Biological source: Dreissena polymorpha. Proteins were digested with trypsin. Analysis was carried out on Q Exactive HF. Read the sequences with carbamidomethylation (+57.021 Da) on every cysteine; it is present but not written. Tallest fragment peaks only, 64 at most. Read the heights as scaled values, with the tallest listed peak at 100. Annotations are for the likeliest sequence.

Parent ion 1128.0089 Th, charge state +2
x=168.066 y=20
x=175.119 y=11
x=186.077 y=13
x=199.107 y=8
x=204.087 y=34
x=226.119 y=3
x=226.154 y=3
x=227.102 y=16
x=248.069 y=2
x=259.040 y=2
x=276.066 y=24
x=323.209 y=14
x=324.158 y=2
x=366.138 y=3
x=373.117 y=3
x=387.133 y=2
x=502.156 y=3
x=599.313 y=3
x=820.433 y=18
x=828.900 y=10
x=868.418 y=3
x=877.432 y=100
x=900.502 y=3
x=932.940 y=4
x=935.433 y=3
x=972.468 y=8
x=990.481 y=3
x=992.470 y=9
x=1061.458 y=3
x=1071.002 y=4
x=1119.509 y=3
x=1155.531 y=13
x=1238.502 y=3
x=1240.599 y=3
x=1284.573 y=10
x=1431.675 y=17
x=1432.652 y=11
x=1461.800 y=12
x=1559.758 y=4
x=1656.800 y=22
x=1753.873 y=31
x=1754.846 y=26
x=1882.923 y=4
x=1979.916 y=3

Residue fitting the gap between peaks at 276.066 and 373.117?
The spacing comes out at 97.051. That corresponds to proline (P), residue mass 97.053.

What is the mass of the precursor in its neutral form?
Mass (neutral) 2254.003 Da, computed as (m/z − 1.00728) × 2.

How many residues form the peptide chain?
The peptide is 19 residues long.

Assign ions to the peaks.
175.119 [y1 +R], 820.433 [y7], 992.470 [y9 +GD], 1155.531 [y10 +Y], 1284.573 [y11 +E], 1431.675 [y12 +F], 1559.758 [y13 +K], 1656.800 [y14 +P], 828.900 [y14^2+], 1753.873 [y15 +P], 877.432 [y15^2+], 1882.923 [y16 +E], 1979.916 [y17 +P], 990.481 [y17^2+], 276.066 [b2 +DC], 373.117 [b3 +P], 502.156 [b4 +E], 868.418 [y15-18^2+], 932.940 [y16-18^2+], 248.069 [a2], 1119.509 [parent-17^2+], 199.107 [int(PE-28)], 226.154 [int(PK)], 227.102 [int(PE)], 323.209 [int(PPK)], 387.133 [int(CPE)]

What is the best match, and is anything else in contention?
- DCPEPPKFEYGDATWSSLR: firm

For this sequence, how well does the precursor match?
Theoretical m/z 1128.0073; mass error +1.4 ppm.